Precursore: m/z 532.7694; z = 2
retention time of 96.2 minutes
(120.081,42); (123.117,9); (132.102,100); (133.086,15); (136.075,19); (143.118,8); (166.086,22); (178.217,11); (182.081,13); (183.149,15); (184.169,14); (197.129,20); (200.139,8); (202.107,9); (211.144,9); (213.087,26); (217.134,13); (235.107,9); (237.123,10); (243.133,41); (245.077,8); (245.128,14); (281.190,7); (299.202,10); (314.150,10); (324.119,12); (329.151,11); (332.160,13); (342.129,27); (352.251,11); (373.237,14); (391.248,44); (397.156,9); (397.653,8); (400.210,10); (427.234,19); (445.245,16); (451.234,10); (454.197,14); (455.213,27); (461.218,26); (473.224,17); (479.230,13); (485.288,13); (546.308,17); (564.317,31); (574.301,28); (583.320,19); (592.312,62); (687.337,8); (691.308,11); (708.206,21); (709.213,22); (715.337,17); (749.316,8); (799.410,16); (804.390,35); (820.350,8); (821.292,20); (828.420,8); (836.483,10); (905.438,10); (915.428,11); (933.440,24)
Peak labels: 120.081: imm. F; 132.102: y1; 183.149: a2; 211.144: b2; 243.133: y2-18; 314.150: int(PFS-18); 324.119: int(PDE-18); 332.160: int(PFS); 342.129: int(PDE); 427.234: b4-18; 445.245: b4; 455.213: y4-18; 473.224: y4; 479.230: int(PFSF); 564.317: a5; 574.301: b5-18; 592.312: b5; 691.308: int(PFSFPD); 804.390: b7; 905.438: a8; 915.428: b8-18; 933.440: b8
Proposed sequence: LPFSFPDEL
Est. probability: 98%
Competing matches: none found
Formula: C52H73N9O15
Calculated monoisotopic mass: 1063.5226 Da
Error: +1.5 ppm
Share of listed intensity explained: 49%
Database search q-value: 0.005
Species: Homo sapiens
Order not shown by the fragments: L1-P2, F3-S4, P6-D7

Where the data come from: Derived from Homo sapiens. Experimental condition: extract: HLA-I bound peptides (immunoprecipitation). The samples were not digested with a protease. Run on Orbitrap Fusion Lumos, fragmented with HCD.